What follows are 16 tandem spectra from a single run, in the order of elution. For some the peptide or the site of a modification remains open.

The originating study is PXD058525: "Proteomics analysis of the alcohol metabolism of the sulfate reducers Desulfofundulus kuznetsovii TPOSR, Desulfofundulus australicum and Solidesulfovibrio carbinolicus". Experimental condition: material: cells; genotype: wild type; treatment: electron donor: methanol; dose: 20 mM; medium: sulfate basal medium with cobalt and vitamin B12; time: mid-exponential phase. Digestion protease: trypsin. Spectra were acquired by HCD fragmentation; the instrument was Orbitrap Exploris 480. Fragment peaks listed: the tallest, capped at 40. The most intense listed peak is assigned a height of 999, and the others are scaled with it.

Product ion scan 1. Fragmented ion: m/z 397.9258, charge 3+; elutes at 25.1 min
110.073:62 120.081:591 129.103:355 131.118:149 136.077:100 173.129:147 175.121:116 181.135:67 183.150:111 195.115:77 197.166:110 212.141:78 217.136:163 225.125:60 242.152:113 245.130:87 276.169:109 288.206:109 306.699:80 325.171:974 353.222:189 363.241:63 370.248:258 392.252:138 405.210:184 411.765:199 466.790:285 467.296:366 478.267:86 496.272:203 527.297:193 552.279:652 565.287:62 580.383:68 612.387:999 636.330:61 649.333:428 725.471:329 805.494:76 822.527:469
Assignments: 175.121 y1, 288.206 y2, 612.387 y5, 306.699 y5^2+, 725.471 y6, 363.241 y6^2+, 822.527 y7, 411.765 y7^2+, 370.248 b3, 467.296 b4, 580.383 b5, 805.494 y7-NH3, 466.790 y8-H2O^2+, 353.222 b3-NH3, 392.252 p-NH3^3+, 242.152 int(LQ)
Possible sequences: {"KLQPLLT(-18.01)QLR": "fairly confident"}
Modifications: dehydration on T7
Explained intensity: 43%
Protein: Membrane protein insertase YidC (yidC, A0A4V0YQM7)
Stretches of unproven order: K1-Q3, L6-Q8

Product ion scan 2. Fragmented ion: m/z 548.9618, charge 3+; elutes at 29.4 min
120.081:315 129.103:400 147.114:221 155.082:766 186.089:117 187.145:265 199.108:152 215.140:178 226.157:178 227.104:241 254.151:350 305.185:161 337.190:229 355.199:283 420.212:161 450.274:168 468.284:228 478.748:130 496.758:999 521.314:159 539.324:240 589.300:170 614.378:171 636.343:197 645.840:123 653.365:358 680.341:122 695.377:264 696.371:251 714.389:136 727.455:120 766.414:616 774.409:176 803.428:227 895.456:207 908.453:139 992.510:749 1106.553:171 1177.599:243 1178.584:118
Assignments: 147.114 y1, 305.185 y3, 420.212 y4, 695.377 y6, 766.414 y7, 895.456 y8, 992.510 y9, 496.758 y9^2+, 1106.553 y10, 1177.599 y11, 589.300 y11^2+, 645.840 y12^2+, 696.371 y13^2+, 774.409 y15^2+, 155.082 b2, 254.151 b3, 355.199 b4, 468.284 b5, 539.324 b6, 653.365 b7, 129.103 y1-H2O, 337.190 b4-H2O, 450.274 b5-H2O, 521.314 b6-H2O, 636.343 b7-NH3, 226.157 a3, 186.089 int(AN), 187.145 int(TI-CO), 199.108 int(PE-CO), 215.140 int(TI), 227.104 int(PE), 120.081 Imm-F
Possible sequences: {"PGVTIANPEAFKDASK": "confident"}
Modifications: none
Explained intensity: 89%
Protein: Aldehyde ferredoxin oxidoreductase (C3Y92_00790, A0A4V0YQC8)
Stretches of unproven order: F11-K12, A14-S15

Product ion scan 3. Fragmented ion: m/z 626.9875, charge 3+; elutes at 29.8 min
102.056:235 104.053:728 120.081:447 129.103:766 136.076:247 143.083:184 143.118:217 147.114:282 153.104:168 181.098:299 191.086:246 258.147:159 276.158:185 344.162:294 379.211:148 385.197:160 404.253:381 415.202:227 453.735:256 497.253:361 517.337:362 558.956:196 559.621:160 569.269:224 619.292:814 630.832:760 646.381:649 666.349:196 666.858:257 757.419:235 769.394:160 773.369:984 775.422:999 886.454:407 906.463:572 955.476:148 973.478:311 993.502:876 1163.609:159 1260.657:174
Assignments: 147.114 y1, 276.158 y2, 404.253 y3, 517.337 y4, 646.381 y5, 775.422 y6, 906.463 y7, 453.735 y7^2+, 993.502 y8, 497.253 y8^2+, 1163.609 y10, 1260.657 y11, 630.832 y11^2+, 666.349 y12^2+, 558.956 y15^3+, 385.197 b4, 619.292 b6, 773.369 b8, 886.454 b9, 973.478 b10, 129.103 y1-H2O, 258.147 y2-H2O, 757.419 y6-H2O, 379.211 y6-H2O^2+, 955.476 b10-H2O, 153.104 int(T(-18.01)P-CO), 181.098 int(T(-18.01)P), 344.162 int(T(-18.01)PY), 415.202 int(T(-18.01)PYA), 102.056 Imm-E, 104.053 Imm-M, 120.081 Imm-F, 136.076 Imm-Y
Possible sequences: {"GFT(-18.01)PYAPGLSMEEIKEK": "fairly confident"}
Modifications: dehydration on T3
Explained intensity: 90%
Protein: Histidinol-phosphate aminotransferase (hisC, A0A4P6HH18)
Stretches of unproven order: G1-F2, T3-P4

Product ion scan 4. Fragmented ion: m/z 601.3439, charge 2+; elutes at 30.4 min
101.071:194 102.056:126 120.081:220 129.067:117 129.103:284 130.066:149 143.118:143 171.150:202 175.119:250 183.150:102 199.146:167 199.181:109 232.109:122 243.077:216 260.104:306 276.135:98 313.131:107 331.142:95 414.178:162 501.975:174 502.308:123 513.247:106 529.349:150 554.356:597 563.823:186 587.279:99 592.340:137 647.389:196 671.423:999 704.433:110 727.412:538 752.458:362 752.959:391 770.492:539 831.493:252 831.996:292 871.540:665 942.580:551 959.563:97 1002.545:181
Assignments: 175.119 y1, 529.349 y4, 671.423 y6, 770.492 y7, 871.540 y8, 942.580 y9, 260.104 b2, 331.142 b3, 563.823 y10-H2O^2+, 313.131 b3-H2O, 414.178 b4-H2O, 513.247 b5-H2O, 232.109 a2, 592.340 p-H2O^2+, 101.071 Imm-Q
Possible sequences: {"GW(+15.99)ATVAALQLR": "leaning"}

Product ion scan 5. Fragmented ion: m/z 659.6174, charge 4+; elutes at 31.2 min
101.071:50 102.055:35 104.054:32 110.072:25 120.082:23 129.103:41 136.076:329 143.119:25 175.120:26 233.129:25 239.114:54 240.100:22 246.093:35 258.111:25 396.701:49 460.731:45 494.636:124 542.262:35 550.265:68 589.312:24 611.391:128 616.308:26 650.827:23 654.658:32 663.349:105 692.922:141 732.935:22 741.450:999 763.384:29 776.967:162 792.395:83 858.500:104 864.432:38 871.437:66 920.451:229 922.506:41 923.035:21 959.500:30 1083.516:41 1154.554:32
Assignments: 175.120 y1, 611.391 y11^2+, 692.922 y12^2+, 741.450 y13^2+, 494.636 y13^3+, 776.967 y14^2+, 858.500 y15^2+, 239.114 b2, 550.265 b5, 663.349 b6, 792.395 b7, 396.701 b7^2+, 920.451 b8, 460.731 b8^2+, 1083.516 b9, 542.262 b9^2+, 1154.554 b10, 732.935 y13-NH3^2+, 240.100 int(EQ-H2O), 258.111 int(EQ), 101.071 Imm-Q, 102.055 Imm-E, 110.072 Imm-H, 136.076 Imm-Y
Possible sequences: {"THPDVLEQYAPYGLTK(+42.05)PIPANLR": "doubtful"}

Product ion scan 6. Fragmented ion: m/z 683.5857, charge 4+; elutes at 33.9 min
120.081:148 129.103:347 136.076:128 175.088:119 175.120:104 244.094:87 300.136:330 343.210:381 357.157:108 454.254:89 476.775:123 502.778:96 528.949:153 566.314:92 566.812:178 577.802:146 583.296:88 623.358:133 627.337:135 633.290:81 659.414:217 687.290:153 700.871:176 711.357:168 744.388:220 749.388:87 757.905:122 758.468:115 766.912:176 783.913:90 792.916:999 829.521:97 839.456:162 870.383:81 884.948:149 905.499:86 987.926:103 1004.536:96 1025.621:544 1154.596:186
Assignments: 659.414 y6, 758.468 y7, 829.521 y8, 870.383 b18^2+, 129.103 a2, 136.076 Imm-Y
Possible sequences: {"GVGLTYATTPMGADHTAGYAVATNILK with a calcium ion in place of two protons (+37.947 Da) (unlocalised)": "tentative"}

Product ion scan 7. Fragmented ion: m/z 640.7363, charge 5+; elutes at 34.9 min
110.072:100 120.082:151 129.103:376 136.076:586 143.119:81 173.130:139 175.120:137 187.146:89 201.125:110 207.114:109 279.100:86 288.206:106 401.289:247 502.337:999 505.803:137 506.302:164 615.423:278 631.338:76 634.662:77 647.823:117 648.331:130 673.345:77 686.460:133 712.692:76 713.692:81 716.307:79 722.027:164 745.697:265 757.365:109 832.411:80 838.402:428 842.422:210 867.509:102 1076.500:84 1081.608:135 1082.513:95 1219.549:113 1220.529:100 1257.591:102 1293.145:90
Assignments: 175.120 y1, 288.206 y2, 401.289 y3, 502.337 y4, 615.423 y5, 686.460 y6, 647.823 b11^2+, 722.027 b19^3+, 745.697 b20^3+, 838.402 b22^3+, 207.114 a2, 279.100 int(YD), 110.072 Imm-H, 120.082 Imm-F, 136.076 Imm-Y
Possible sequences: {"AYKDNGIQEKFPLNTHSGYAYDALTLLR with an M+1 precursor": "tentative", "AYKDN(+0.98)GIQEKFPLNTHSGYAYDALTLLR": "doubtful"}
Deamidation and a 13C precursor both add about 1 Da.
Protein: ABC transporter substrate-binding protein (C3Y92_03120, A0A4P6HHN4)

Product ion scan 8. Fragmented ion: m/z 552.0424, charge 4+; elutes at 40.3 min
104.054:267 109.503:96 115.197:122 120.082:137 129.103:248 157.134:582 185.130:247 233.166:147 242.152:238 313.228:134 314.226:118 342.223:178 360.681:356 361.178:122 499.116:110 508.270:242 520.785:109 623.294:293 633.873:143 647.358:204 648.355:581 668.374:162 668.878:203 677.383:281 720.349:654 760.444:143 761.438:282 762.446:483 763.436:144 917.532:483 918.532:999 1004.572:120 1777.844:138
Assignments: 508.270 y3, 623.294 y4, 720.349 y5, 360.681 y5^2+, 520.785 b9^2+, 633.873 b11^2+, 677.383 b12^2+, 668.374 b12-H2O^2+, 668.878 b12-NH3^2+, 233.166 a2, 104.054 Imm-M, 120.082 Imm-F
Possible sequences: {"LFDKPPRADLLSMPDFWR with an M+1 precursor": "fairly confident"}
Modifications: none
Explained intensity: 34%
Protein: Phosphohydrolase (C3Y92_19725, A0A4P6HR82)
Stretches of unproven order: L1-D9, F16-R18

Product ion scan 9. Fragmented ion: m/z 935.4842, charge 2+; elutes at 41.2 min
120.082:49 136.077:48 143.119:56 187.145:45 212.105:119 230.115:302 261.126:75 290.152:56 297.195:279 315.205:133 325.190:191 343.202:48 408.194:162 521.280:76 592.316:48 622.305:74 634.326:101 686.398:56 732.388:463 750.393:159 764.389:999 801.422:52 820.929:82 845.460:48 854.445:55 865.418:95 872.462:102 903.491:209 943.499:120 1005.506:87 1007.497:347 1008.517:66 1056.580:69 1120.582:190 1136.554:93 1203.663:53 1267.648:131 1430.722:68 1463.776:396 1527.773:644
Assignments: 622.305 y6, 865.418 y8, 1007.497 y10, 1267.648 y12, 634.326 y12^2+, 1430.722 y13, 1527.773 y14, 764.389 y14^2+, 820.929 y15^2+, 230.115 b3, 343.202 b4, 750.393 b7, 1120.582 b11, 686.398 y7-CH4SO, 732.388 y7-H2O, 801.422 y8-CH4SO, 872.462 y9-CH4SO, 943.499 y10-CH4SO, 1056.580 y11-CH4SO, 1203.663 y12-CH4SO, 1463.776 y14-CH4SO, 212.105 b3-H2O, 325.190 b4-H2O, 845.460 b8-H2O, 315.205 a4, 903.491 p-CH4SO^2+, 261.126 int(PY), 408.194 int(PYF), 521.280 int(IPYF), 592.316 int(PYFIA), 120.082 Imm-F, 136.077 Imm-Y
Possible sequences: {"AGTIPYFIAADKGGM(+15.99)VSR": "confident"}
Modifications: oxidation on M15
Explained intensity: 89%
Protein: Uncharacterized protein (C3Y92_01315, A0A4P6HLI5)
Stretches of unproven order: A1-T3, G13-R18

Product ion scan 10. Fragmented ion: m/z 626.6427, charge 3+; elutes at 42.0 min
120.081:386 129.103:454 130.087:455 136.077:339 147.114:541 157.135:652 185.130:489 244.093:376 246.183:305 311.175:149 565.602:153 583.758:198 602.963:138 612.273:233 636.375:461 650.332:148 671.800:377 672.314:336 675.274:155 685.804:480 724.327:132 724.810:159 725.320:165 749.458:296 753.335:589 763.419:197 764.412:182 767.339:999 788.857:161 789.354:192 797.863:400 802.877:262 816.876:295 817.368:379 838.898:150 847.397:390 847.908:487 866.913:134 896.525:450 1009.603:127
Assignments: 147.114 y1, 246.183 y2, 724.327 y13^2+, 797.863 y14^2+, 847.397 y15^2+, 602.963 y16^3+, 185.130 b2, 129.103 y1-H2O, 130.087 y1-NH3, 788.857 y14-H2O^2+, 789.354 y14-NH3^2+, 157.135 a2, 120.081 Imm-F, 136.077 Imm-Y
Possible sequences: {"ALVFEGLPEGDGFYVVK and a calcium ion in place of two protons (+37.947 Da), position not fixed by the fragments": "tentative"}

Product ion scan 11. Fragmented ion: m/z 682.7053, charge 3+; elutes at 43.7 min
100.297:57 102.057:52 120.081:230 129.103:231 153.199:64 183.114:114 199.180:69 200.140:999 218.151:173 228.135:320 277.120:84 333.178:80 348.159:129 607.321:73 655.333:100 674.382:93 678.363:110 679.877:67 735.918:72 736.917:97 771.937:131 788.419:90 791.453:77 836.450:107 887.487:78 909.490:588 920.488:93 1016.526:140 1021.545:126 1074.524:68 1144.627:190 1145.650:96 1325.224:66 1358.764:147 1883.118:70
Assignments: 218.151 y2, 333.178 y3, 788.419 y7, 887.487 y8, 1016.526 y9, 1144.627 y10, 735.918 y13^2+, 909.490 y16^2+, 228.135 b2, 129.103 y1-H2O, 200.140 a2, 277.120 int(FE), 348.159 int(FEA), 102.057 Imm-E, 120.081 Imm-F
Possible sequences: {"NIFEAINVKEVNDLLDAK with an M+1 precursor": "confident"}
Modifications: none
Explained intensity: 65%
Protein: Thiosulfate reductase (C3Y92_16355, A0A4P6HN92)
Stretches of unproven order: N1-I2, F3-A5, I6-V8, N12-L15, A17-K18

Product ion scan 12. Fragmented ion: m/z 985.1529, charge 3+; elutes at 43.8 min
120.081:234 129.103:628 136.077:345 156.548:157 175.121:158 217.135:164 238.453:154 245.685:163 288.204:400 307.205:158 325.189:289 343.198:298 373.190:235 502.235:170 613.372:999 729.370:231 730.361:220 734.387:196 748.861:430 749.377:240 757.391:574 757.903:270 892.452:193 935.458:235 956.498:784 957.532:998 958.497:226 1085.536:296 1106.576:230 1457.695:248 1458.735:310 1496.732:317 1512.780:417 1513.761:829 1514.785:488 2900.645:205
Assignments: 175.121 y1, 288.204 y2, 613.372 y5, 956.498 y8, 1085.536 y9, 1457.695 y12, 729.370 y12^2+, 1496.732 b12, 748.861 b12^2+, 373.190 int(PFQ), 502.235 int(PFQE), 120.081 Imm-F, 136.077 Imm-Y
Possible sequences: {"KFIDKIGYDN(+0.98)WDPFQEPMDPLDLR": "fairly confident", "KFIDKIGYDNWDPFQEPMDPLDLR with an M+1 precursor": "doubtful"}
Deamidation and a 13C precursor both add about 1 Da.
Modifications: deamidation on N10
Explained intensity: 39%
Protein: Uncharacterized protein (C3Y92_02880, A0A4P6HY60)
Stretches of unproven order: K1-D12, P13-Q15, P17-D19, P20-D22

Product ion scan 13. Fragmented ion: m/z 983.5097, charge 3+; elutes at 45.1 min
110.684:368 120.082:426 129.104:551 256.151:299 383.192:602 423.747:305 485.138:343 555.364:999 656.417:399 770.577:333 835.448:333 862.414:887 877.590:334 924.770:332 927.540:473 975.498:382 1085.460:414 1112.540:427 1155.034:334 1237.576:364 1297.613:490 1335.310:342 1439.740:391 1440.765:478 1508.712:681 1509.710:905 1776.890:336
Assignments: 555.364 y5, 656.417 y6, 927.540 y9, 1440.765 y14, 862.414 b8, 975.498 b9, 1508.712 b14, 120.082 Imm-F, 1509.710 b14 13C
Possible sequences: {"RYDAAEGVLFDAAEPVADMAQ(+0.98)ATPGLLR": "tentative", "RYDAAEGVLFDAAEPVADMAQATPGLLR with an M+1 precursor": "doubtful"}
Deamidation and a 13C precursor both add about 1 Da.
Protein: Histidine kinase (C3Y92_13400, A0A4P6HLT6)

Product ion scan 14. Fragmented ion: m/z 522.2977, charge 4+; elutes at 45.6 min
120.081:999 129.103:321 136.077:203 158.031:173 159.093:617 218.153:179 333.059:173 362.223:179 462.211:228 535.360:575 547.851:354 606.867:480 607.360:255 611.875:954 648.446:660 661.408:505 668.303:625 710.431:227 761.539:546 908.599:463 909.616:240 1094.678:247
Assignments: 218.153 y2, 535.360 y4, 648.446 y5, 761.539 y6, 908.599 y7, 1094.678 y8, 547.851 y8^2+, 611.875 y10^2+, 661.408 y11^2+, 668.303 b6, 129.103 y1-H2O, 462.211 int(GAWF), 120.081 Imm-F, 136.077 Imm-Y, 159.093 Imm-W
Possible sequences: {"FKDGYGPVGAWFLLFK(+42.05)AK": "fairly confident"}
Modifications: trimethylation on K16
Explained intensity: 81%
Protein: Adenylyl-sulfate reductase subunit alpha (aprA, A0A4P6HRV0)
Stretches of unproven order: F1-G6, G9-A10, F15-K16, A17-K18

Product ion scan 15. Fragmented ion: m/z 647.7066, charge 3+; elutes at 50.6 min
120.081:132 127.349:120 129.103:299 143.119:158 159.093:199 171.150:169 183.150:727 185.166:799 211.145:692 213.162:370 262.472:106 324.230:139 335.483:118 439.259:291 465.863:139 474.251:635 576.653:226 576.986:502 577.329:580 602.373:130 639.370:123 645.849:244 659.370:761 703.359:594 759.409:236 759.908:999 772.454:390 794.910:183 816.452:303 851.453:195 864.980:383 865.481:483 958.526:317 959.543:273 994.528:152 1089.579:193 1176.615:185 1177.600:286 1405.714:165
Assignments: 474.251 y4, 659.370 y6, 772.454 y7, 958.526 y8, 1089.579 y9, 1176.615 y10, 759.409 y13^2+, 576.653 y15^3+, 213.162 b2, 185.166 a2, 324.230 int(IPL), 439.259 int(PLID), 159.093 Imm-W, 576.986 y15^3+ 13C, 759.908 y13^2+ 13C
Possible sequences: {"VIPLIDLSMWLGKPMAR with an M+1 precursor": "confident"}
Modifications: none
Explained intensity: 48%
Protein: Chemotaxis protein CheV (C3Y92_00410, A0A4P6HHG0)
Stretches of unproven order: V1-I2, P3-L4, I5-L7, G12-K13, P14-R17

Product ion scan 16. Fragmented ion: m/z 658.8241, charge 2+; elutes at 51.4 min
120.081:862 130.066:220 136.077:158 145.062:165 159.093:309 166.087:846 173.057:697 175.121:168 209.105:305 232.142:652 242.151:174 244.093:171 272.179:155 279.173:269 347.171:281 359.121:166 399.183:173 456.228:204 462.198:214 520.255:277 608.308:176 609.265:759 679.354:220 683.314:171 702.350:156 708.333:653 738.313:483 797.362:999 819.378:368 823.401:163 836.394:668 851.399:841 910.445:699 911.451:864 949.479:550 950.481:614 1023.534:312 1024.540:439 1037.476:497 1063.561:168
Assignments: 166.087 y1, 279.173 y2, 173.057 b2, 244.093 b3, 359.121 b4, 738.313 b7, 851.399 b8, 1037.476 b9, 145.062 a2, 823.401 a8, 120.081 Imm-F, 159.093 Imm-W
Possible sequences: {"DGADLEHIWLF with an M+1 precursor": "confident"}
Modifications: none
Explained intensity: 34%
Protein: Transferase (C3Y92_04720, A0A4V0YQK1)
Stretches of unproven order: D1-G2, L5-H7